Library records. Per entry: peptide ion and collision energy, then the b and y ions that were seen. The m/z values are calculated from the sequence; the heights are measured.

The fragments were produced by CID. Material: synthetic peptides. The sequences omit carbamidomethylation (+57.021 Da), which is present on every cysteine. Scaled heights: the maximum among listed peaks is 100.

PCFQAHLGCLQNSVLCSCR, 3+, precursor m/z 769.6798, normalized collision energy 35
258.091   6 <b2>
291.610   1 <y4++>
335.150   3 <y2>
348.152   3 <y5++>
371.160   7 <b6++>
405.159   5 <b3>
422.182   19 <y3>
427.703   5 <b7++>
441.202   1 <y7++>
456.213   5 <b8++>
498.223   1 <y8++>
533.218   10 <b4>
536.229   15 <b9++>
562.253   3 <y9++>
582.212   53 <y4>
592.771   17 <b10++>
604.255   7 <b5>
618.795   2 <y10++>
656.800   70 <b11++>
695.296   100 <y5>
698.810   3 <y11++>
713.821   54 <b12++>
727.321   9 <y12++>
741.314   25 <b6>
757.337   38 <b13++>
783.863   16 <y13++>
794.365   42 <y6>
806.872   31 <b14++>
852.392   14 <y14++>
854.398   31 <b7>
863.414   31 <b15++>
881.397   42 <y7>
887.911   11 <y15++>
911.419   6 <b8>
943.429   22 <b16++>
951.940   7 <y16++>
986.945   4 <b17++>
995.440   56 <y8>
1025.474   62 <y17++>
1071.450   7 <b9>
1105.490   17 <y18++>
1123.498   18 <y9>
1184.534   11 <b10>
1236.582   4 <y10>
1312.593   6 <b11>
1396.613   2 <y11>
1426.635   1 <b12>
1453.635   6 <y12>
1513.667   1 <b13>
1566.719   1 <y13>
1612.736   1 <b14>
1725.820   1 <b15>

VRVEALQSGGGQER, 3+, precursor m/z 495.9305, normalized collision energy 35
175.119   1 <y1>
245.124   1 <y4++>
256.177   1 <b2>
273.635   1 <y5++>
278.166   1 <b5++>
302.146   2 <y6++>
304.162   1 <y2>
334.708   5 <b6++>
345.662   12 <y7++>
355.245   1 <b3>
398.737   23 <b7++>
409.691   7 <y8++>
432.220   1 <y3>
442.253   11 <b8++>
466.233   1 <y9++>
470.764   9 <b9++>
484.288   100 <b4>
489.242   5 <y4>
501.752   1 <y10++>
527.786   1 <b11++>
546.263   15 <y5>
555.325   3 <b5>
566.273   1 <y11++>
591.815   1 <b12++>
603.284   16 <y6>
615.807   1 <y12++>
656.336   1 <b13++>
668.409   10 <b6>
690.317   19 <y7>
693.858   1 <y13++>
796.468   6 <b7>
818.375   1 <y8>
883.500   1 <b8>
931.459   1 <y9>
940.521   1 <b9>
997.543   1 <b10>
1054.564   1 <b11>

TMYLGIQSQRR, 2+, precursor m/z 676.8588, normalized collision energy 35
233.095   57 <b2>
331.220   5 <y2>
337.688   7 <y5++>
394.230   8 <y6++>
396.159   95 <b3>
422.741   30 <y7++>
459.279   27 <y3>
479.283   31 <y8++>
509.243   11 <b4>
546.311   25 <y4>
560.815   100 <y9++>
566.264   27 <b5>
589.803   8 <b10++>
626.335   56 <y10++>
679.348   4 <b6>
787.453   10 <y6>
807.407   7 <b7>
844.475   34 <y7>
894.439   7 <b8>
957.559   14 <y8>
1022.498   2 <b9>
1120.622   10 <y9>
1178.599   97 <b10>
1251.663   1 <y10>

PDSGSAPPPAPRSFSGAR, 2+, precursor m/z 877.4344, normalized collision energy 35
300.119   1 <b3>
303.178   1 <y3>
357.140   1 <b4>
390.210   1 <y4>
444.173   1 <b5>
474.754   1 <y9++>
515.210   1 <b6>
523.281   1 <y10++>
537.278   1 <y5>
565.783   1 <b12++>
571.807   1 <y11++>
609.299   1 <b13++>
612.262   2 <b7>
620.333   12 <y12++>
624.310   1 <y6>
655.852   1 <y13++>
699.368   1 <y14++>
709.315   1 <b8>
726.349   1 <b15++>
727.879   1 <y15++>
754.860   1 <b16++>
771.395   100 <y16++>
780.411   1 <y7>
790.379   1 <b17++>
806.368   1 <b9>
828.908   1 <y17++>
948.501   1 <y9>
974.458   1 <b11>
1045.554   1 <y10>
1130.559   1 <b12>
1142.607   1 <y11>
1217.591   1 <b13>
1239.659   1 <y12>
1310.696   1 <y13>
1364.659   1 <b14>
1397.728   1 <y14>
1451.691   1 <b15>
1454.750   1 <y15>
1508.713   1 <b16>
1579.750   1 <b17>

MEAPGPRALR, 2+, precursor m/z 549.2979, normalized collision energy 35
175.119   3 <y1>
261.090   5 <b2>
288.203   1 <y2>
306.701   1 <y5++>
332.127   3 <b3>
335.211   1 <y6++>
359.240   2 <y3>
370.181   1 <b7++>
383.738   11 <y7++>
419.256   100 <y8++>
429.180   1 <b4>
462.242   1 <b9++>
483.778   1 <y9++>
486.202   1 <b5>
515.341   1 <y4>
583.254   1 <b6>
612.394   1 <y5>
669.415   1 <y6>
739.356   1 <b7>
766.468   2 <y7>
810.393   1 <b8>
837.505   1 <y8>
923.477   8 <b9>
966.548   1 <y9>

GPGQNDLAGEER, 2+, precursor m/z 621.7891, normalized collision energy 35
175.119   1 <y1>
212.103   3 <b3>
304.162   40 <y2>
340.162   19 <b4>
395.190   1 <y7++>
433.204   8 <y3>
452.212   1 <y8++>
454.204   8 <b5>
490.226   100 <y4>
516.241   7 <y9++>
544.752   9 <y10++>
561.263   90 <y5>
569.231   22 <b6>
593.278   35 <y11++>
674.347   58 <y6>
682.315   11 <b7>
753.353   15 <b8>
789.374   51 <y7>
810.374   1 <b9>
903.417   92 <y8>
939.417   18 <b10>
1031.475   8 <y9>
1068.459   7 <b11>
1088.497   28 <y10>

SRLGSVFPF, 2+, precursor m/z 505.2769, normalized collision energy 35
166.086   1 <y1>
207.627   1 <b4++>
244.140   1 <b2>
263.139   81 <y2>
300.677   1 <b6++>
357.224   1 <b3>
374.211   1 <b7++>
410.207   19 <y3>
414.246   6 <b4>
422.737   19 <b8++>
461.761   1 <y8++>
501.278   1 <b5>
596.308   1 <y5>
600.346   20 <b6>
653.329   1 <y6>
747.415   100 <b7>
766.413   2 <y7>
844.468   1 <b8>

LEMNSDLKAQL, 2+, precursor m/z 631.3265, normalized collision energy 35
243.134   34 <b2>
260.160   5 <y2>
331.198   8 <y3>
344.205   1 <y6++>
374.174   6 <b3>
444.743   5 <y8++>
459.293   28 <y4>
466.231   2 <b8++>
488.217   11 <b4>
501.750   18 <b9++>
510.263   64 <y9++>
565.779   100 <b10++>
572.377   17 <y5>
574.784   8 <y10++>
575.249   12 <b5>
687.404   20 <y6>
690.276   15 <b6>
774.436   26 <y7>
803.360   18 <b7>
888.479   39 <y8>
931.455   18 <b8>
1002.492   39 <b9>
1019.519   47 <y9>
1130.551   6 <b10>
1148.562   2 <y10>

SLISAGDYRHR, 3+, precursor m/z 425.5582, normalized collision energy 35
175.119   1 <y1>
201.123   12 <b2>
312.178   1 <y2>
314.207   3 <b3>
316.175   6 <y4++>
373.688   1 <y5++>
401.239   5 <b4>
402.199   5 <y6++>
437.718   6 <y7++>
468.279   1 <y3>
472.277   1 <b5>
481.234   22 <y8++>
482.248   11 <b9++>
529.298   1 <b6>
537.776   100 <y9++>
550.778   1 <b10++>
594.318   1 <y10++>
631.342   1 <y4>
644.325   4 <b7>
746.369   1 <y5>
803.391   1 <y6>
807.388   1 <b8>
874.428   1 <y7>

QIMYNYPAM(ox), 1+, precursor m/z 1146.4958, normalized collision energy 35
334.143   30 <y3>
373.190   1 <b3>
497.206   39 <y4>
536.254   4 <b4>
611.249   16 <y5>
650.297   10 <b5>
774.313   21 <y6>
813.360   100 <b6>
905.353   25 <y7>
910.413   5 <b7>
981.450   23 <b8>
1018.437   2 <y8>

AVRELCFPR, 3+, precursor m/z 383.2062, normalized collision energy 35
136.589   2 <y2++>
164.111   1 <b3++>
171.113   11 <b2>
175.119   4 <y1>
228.632   1 <b4++>
272.172   66 <y2>
327.214   5 <b3>
346.681   2 <y5++>
411.202   1 <y6++>
419.240   90 <y3>
438.723   24 <b7++>
456.257   6 <b4>
487.250   2 <b8++>
489.253   100 <y7++>
538.787   12 <y8++>
569.341   16 <b5>
579.271   28 <y4>
692.355   1 <y5>
729.371   9 <b6>
821.397   1 <y6>
876.440   1 <b7>

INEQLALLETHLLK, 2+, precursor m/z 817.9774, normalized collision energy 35
260.197   3 <y2>
357.177   6 <b3>
373.281   6 <y3>
427.261   1 <y7++>
485.235   15 <b4>
510.340   13 <y4>
519.321   1 <y9++>
598.320   11 <b5>
611.388   26 <y5>
631.841   7 <b11++>
639.893   7 <y11++>
669.357   20 <b6>
688.383   4 <b12++>
704.414   24 <y12++>
740.430   58 <y6>
744.925   3 <b13++>
761.435   23 <y13++>
782.441   20 <b7>
853.514   73 <y7>
895.525   10 <b8>
966.598   71 <y8>
1024.567   7 <b9>
1037.635   100 <y9>
1125.615   3 <b10>
1150.719   39 <y10>
1262.674   8 <b11>
1278.778   13 <y11>
1375.758   13 <b12>
1407.821   8 <y12>
1488.842   19 <b13>
1521.864   1 <y13>

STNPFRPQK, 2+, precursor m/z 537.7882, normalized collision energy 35
189.087   4 <b2>
275.171   2 <y2>
303.130   3 <b3>
338.200   2 <y5++>
352.180   1 <b6++>
372.224   18 <y3>
386.727   33 <y6++>
400.183   2 <b4>
443.748   96 <y7++>
464.735   3 <b8++>
494.272   10 <y8++>
528.325   39 <y4>
547.251   1 <b5>
675.394   8 <y5>
703.352   25 <b6>
772.446   100 <y6>
800.405   1 <b7>
886.489   14 <y7>
928.464   11 <b8>